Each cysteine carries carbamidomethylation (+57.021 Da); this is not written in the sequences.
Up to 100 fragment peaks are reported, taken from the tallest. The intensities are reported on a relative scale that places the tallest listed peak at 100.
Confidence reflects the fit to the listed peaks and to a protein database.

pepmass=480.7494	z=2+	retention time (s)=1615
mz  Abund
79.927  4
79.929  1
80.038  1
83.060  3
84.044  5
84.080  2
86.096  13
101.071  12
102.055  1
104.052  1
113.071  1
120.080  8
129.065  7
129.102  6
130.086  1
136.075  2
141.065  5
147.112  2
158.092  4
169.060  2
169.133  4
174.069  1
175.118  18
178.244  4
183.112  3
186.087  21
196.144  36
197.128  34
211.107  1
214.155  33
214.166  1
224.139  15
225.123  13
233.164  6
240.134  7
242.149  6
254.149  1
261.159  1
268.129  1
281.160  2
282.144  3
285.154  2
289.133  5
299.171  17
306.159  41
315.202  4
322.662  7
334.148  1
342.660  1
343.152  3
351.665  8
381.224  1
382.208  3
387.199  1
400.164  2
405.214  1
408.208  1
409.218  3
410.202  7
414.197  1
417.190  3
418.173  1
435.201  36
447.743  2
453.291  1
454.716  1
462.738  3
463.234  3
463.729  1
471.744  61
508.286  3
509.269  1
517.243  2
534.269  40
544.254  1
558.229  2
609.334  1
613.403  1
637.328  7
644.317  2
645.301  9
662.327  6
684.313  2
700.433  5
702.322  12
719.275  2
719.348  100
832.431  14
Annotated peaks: 84.044 imm. E-H2O, 86.096 imm. L/I, 101.071 a1, 102.055 imm. E, 104.052 imm. M, 158.092 y1-NH3, 175.118 y1, 186.087 internal-GQ, 214.155 a2, 224.139 b2-H2O, 225.123 b2-NH3, 242.149 b2, 281.160 b3-H2O, 282.144 b3-NH3, 285.154 internal-GQV, 289.133 y2-NH3, 299.171 b3, 306.159 y2, 322.662 y5-H2O²⁺, 351.665 y6-NH3²⁺, 408.208 y7-NH3²⁺, 409.218 b4-H2O, 410.202 b4-NH3, 414.197 internal-GQVE, 417.190 y3-H2O, 418.173 y3-NH3, 435.201 y3, 471.744 p-H2O²⁺, 508.286 b5-H2O, 509.269 b5-NH3, 517.243 y4-NH3, 534.269 y4, 637.328 b6-H2O, 644.317 y5-H2O, 645.301 y5-NH3, 662.327 y5, 702.322 y6-NH3, 719.348 y6, 832.431 y7
Suggested sequence: QLGQVEMR - near certain, 99%
PTMs: none
Calculated mass: 959.4859 Da
Explained intensity: 74%
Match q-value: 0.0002
Residues the ladder does not order: none

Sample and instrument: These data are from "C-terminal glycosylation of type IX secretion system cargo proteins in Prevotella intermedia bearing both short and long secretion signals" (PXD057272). The specimen is from Prevotella intermedia ATCC 25611 = DSM 20706. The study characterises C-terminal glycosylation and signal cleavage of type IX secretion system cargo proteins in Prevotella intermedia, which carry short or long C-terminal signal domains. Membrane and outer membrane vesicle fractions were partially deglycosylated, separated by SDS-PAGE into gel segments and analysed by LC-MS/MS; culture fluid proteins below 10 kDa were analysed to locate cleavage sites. Conditions of this sample: strain: ATCC 25611; medium: brain-heart infusion and tryptic soy broth with hemin, vitamin K and cysteine; time: 24 h growth. enzyme=trypsin. The measurements used Orbitrap Fusion Lumos as the mass spectrometer and HCD for fragmentation.